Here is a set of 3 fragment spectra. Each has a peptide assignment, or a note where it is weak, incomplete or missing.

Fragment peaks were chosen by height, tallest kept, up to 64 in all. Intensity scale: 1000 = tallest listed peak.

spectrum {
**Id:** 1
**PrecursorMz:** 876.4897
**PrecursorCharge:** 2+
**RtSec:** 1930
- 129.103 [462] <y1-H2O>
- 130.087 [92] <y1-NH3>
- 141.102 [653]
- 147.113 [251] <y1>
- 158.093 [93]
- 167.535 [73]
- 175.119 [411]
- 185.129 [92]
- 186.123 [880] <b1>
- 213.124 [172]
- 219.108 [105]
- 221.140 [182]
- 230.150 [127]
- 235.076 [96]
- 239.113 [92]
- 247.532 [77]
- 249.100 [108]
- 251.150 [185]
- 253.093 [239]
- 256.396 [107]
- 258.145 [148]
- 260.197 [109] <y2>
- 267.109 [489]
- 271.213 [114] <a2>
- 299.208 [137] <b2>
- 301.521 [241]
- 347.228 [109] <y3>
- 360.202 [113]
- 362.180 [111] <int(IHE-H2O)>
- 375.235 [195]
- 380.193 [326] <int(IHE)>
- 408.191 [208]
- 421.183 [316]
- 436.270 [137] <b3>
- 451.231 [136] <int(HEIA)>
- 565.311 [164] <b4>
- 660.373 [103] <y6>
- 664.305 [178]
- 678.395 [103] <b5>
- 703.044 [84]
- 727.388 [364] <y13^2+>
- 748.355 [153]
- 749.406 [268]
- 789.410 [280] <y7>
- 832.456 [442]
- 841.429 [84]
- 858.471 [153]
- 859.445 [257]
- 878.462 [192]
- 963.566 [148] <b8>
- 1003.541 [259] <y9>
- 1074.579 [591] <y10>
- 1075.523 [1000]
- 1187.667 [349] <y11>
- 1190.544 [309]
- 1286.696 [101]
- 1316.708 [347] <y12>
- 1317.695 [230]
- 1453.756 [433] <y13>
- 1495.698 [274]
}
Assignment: (+57.02)-KIHEIATIEQANSIK - 45%; alternatively K(+57.02)IHEIATIEQANSIK - 45%
The doubt is over which residue is modified.

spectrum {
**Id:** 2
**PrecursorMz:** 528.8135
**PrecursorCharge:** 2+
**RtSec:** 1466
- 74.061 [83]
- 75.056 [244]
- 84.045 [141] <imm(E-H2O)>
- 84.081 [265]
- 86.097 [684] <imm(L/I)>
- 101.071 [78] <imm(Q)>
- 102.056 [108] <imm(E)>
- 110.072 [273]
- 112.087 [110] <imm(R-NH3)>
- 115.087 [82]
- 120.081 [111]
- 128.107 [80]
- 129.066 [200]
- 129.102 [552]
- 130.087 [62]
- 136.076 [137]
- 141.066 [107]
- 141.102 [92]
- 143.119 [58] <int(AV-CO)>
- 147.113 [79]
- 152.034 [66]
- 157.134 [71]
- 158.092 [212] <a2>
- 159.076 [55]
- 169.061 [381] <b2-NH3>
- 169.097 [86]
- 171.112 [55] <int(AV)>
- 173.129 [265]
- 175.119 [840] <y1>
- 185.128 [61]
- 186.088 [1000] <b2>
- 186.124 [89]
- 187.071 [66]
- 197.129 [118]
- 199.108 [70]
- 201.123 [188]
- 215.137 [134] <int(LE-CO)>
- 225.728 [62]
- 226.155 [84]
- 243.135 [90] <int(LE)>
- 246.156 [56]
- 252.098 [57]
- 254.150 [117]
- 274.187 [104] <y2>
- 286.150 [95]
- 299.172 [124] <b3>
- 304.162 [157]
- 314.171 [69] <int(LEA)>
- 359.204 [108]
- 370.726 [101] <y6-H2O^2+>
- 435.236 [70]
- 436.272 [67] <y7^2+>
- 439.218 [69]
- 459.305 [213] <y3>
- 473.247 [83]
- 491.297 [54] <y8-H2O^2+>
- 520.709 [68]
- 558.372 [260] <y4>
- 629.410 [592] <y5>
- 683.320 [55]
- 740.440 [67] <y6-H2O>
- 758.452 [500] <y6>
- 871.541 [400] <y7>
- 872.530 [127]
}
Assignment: GQLEAVK(+57.02)VR - 90%
Molecular formula: C45H81N15O14 | Mass error: +3.5 ppm | Order not shown by the fragments: G1-Q2

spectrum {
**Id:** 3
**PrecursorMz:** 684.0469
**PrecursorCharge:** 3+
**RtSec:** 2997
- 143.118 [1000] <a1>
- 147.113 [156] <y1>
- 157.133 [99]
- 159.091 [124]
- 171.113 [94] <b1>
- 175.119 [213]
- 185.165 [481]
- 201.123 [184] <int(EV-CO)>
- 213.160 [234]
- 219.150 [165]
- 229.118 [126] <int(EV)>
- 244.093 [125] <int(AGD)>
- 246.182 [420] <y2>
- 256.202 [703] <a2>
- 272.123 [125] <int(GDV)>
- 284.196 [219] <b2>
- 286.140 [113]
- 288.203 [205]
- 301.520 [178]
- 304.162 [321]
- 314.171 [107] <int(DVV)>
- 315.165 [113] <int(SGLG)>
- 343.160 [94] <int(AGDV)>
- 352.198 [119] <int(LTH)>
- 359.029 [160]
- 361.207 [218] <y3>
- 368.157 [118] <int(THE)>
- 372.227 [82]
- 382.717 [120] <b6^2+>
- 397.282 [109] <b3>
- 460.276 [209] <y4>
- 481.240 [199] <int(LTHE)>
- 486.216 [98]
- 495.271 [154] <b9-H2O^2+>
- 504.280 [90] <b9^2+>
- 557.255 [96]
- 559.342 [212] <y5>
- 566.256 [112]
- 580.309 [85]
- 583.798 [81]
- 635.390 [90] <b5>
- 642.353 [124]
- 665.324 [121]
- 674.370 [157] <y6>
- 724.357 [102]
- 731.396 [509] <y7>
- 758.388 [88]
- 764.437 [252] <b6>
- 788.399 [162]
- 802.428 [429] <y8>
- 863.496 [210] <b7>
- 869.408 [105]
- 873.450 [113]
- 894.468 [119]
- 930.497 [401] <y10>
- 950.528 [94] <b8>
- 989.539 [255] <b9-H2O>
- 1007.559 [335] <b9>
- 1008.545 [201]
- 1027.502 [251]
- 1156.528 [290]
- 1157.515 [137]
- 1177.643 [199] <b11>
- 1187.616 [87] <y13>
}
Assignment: (+57.02)-IILTHEVSGLGAAGDVVDVK - 85%
Molecular formula: C90H152N24O30 | Mass error: +4.0 ppm | Order not shown by the fragments: T4-H5

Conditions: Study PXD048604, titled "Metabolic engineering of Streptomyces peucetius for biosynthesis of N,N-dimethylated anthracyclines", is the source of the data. The sample under study is from Streptomyces peucetius subsp. caesius. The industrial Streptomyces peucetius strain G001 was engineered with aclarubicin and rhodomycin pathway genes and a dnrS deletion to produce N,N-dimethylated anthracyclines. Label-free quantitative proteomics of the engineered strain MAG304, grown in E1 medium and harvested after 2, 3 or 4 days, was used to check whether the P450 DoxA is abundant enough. Digestion enzyme: trypsin. Note that the data were acquired on Q Exactive HF with HCD fragmentation.